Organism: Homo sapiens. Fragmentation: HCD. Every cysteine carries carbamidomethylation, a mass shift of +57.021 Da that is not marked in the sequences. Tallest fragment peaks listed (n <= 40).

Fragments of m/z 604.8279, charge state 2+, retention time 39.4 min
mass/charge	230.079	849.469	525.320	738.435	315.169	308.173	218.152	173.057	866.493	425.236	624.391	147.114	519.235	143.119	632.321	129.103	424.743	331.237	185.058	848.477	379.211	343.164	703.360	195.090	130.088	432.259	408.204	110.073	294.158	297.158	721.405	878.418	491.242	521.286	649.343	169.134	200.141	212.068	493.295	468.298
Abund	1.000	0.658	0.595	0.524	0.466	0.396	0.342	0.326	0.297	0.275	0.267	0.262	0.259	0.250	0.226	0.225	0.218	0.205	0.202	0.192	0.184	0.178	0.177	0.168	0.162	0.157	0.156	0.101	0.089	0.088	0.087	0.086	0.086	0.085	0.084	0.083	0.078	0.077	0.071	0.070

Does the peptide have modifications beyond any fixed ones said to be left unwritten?
No, nothing to report.

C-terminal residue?
Lysine, i.e. K.

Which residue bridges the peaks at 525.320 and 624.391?
The peaks are 99.071 apart, matching valine (V) with residue mass 99.068.

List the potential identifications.
DGGIQNVGHIAK
Probability: 99%
Could also be: n/a

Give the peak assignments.
110.073 -> immonium H, 129.103 -> y1-H2O, 130.088 -> y1-NH3, 147.114 -> y1, 173.057 -> b2, 195.090 -> int GH, 200.141 -> y2-H2O, 212.068 -> b3-H2O, 218.152 -> y2, 230.079 -> b3, 294.158 -> int VGH, 308.173 -> int GHI, 315.169 -> a4, 331.237 -> y3, 343.164 -> b4, 379.211 -> int GHIA, 408.204 -> int NVGH, 425.236 -> y8-NH3(2+), 468.298 -> y4, 525.320 -> y5, 624.391 -> y6, 721.405 -> y7-NH3, 738.435 -> y7, 849.469 -> y8-NH3, 866.493 -> y8, 878.418 -> b9

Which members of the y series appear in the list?
y1, y2, y3, y4, y5, y6, y7 and y8.

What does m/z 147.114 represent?
m/z 147.114 is due to y1, that is, the last residue (K), charge 1+.

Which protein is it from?
Inosine-5'-monophosphate dehydrogenase 2 (IMPDH2, P12268), residues 364 to 375.